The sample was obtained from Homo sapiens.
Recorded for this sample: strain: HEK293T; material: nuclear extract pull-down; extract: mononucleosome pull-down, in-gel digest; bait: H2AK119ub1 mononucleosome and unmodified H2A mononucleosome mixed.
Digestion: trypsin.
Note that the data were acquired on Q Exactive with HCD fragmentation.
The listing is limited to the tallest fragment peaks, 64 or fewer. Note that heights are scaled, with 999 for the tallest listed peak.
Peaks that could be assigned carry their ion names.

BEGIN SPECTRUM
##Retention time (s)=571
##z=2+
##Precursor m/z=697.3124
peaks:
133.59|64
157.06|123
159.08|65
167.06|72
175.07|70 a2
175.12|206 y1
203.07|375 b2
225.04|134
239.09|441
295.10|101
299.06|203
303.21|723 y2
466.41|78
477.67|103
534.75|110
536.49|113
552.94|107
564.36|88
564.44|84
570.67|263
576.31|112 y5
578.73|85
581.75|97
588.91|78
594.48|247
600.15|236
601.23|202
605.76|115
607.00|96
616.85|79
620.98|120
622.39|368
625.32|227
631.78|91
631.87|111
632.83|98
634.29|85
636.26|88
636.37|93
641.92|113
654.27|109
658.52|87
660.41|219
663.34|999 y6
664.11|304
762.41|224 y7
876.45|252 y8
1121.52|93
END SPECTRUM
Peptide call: SDADENVSASDKR [99%]
Modified residues: none; Molecular formula: C53H88N18O26; Bond coverage: 7 of 12; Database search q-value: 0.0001; Neutral mass: 1392.610 Da